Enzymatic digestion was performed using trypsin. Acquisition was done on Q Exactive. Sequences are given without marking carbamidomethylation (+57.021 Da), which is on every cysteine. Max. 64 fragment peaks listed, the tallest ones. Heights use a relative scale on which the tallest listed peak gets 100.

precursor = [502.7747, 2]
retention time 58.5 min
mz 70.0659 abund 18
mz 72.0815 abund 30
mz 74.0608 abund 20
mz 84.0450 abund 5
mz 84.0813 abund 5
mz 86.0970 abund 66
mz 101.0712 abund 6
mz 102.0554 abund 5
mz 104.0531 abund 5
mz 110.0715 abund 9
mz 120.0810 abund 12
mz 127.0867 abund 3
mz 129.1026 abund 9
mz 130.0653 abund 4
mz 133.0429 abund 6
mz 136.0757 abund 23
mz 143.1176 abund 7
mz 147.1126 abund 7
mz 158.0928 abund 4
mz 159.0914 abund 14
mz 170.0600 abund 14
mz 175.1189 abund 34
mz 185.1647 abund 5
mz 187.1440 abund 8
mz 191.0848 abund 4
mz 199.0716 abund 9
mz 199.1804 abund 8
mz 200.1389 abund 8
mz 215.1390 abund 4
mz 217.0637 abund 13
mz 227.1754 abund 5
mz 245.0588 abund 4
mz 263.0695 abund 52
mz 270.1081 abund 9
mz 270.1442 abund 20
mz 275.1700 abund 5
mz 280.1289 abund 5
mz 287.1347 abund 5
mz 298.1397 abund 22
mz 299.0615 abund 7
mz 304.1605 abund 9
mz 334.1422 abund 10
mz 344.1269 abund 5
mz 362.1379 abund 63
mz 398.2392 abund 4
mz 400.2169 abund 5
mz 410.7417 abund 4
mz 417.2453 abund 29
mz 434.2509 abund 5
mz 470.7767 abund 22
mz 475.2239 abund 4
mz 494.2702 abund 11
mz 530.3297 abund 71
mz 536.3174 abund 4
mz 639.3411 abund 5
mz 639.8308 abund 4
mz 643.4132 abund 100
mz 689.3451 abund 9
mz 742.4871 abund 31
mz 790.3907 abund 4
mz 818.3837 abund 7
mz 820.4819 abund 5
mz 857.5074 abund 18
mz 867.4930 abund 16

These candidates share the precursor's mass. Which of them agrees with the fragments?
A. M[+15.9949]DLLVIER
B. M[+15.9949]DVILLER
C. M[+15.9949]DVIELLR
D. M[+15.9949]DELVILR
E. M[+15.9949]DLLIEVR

B, peptide M[+15.9949]DVILLER. Matching the b and y ions to the spectrum gives 6 for A, 10 for B, 8 for C, 4 for D and 4 for E.

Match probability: 0.99
Interpreted peaks: imm(V) (72.0815), imm(E-H2O) (84.0450), imm(L/I) (86.0970), imm(E) (102.0554), imm(M) (104.0531), y1-NH3 (158.0928), y1 (175.1189), b2-CH4SO (199.0716), internal-IL-CO (199.1804), internal-IL (227.1754), b2-H2O (245.0588), b2 (263.0695), y2-NH3 (287.1347), b3-CH4SO (298.1397), y2 (304.1605), a3 (334.1422), b3-H2O (344.1269), b3 (362.1379), y3-NH3 (400.2169), y3 (417.2453), prec-CH4SO++ (470.7767), b4 (475.2239), y4 (530.3297), y5 (643.4132), y6 (742.4871), y7 (857.5074)